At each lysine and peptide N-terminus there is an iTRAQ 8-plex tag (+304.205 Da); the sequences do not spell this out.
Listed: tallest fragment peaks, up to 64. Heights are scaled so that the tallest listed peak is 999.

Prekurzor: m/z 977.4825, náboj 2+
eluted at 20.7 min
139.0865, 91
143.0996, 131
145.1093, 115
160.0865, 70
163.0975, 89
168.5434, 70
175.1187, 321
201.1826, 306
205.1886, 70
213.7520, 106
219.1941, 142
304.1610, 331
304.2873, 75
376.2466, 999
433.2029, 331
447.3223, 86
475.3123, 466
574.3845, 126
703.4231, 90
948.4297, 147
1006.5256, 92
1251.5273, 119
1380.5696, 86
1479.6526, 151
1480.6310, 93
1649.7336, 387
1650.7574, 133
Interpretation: AVVETSDAELSN[Deamidated]EER
Match probability: 0.95
Mods: deamidation on N12
Molecular formula: C73[13C]7H132N21[15N]O34
Explained intensity: 64%
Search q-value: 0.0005
Protein match: Tyrosine 3-monooxygenase/tryptophan 5-monooxygenase activation protein, beta polypeptide like (A0A3Q1F606)
Position in protein: 31-45
Precursor neutral mass: 1952.950 Da
Marked peaks: 175.1187 [y1], 304.1610 [y2], 376.2466 [b1], 433.2029 [y3], 447.3223 [a2], 475.3123 [b2], 574.3845 [b3], 703.4231 [b4], 948.4297 [y8], 1006.5256 [b7], 1251.5273 [y11], 1380.5696 [y12], 1479.6526 [y13]

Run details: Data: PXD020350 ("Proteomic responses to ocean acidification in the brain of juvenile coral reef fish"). Biological source: Acanthochromis polyacanthus. The sample: material: whole brain; time: juvenile, 5 weeks old; extract: protein, tryptic peptides, SCX fractionated; mixed channels: control and elevated CO2 (short-term, long-term, inter-generational) for sensitive and tolerant parental phenotypes. Digestion protease: trypsin. Measurements were performed with Q Exactive HF as the instrument.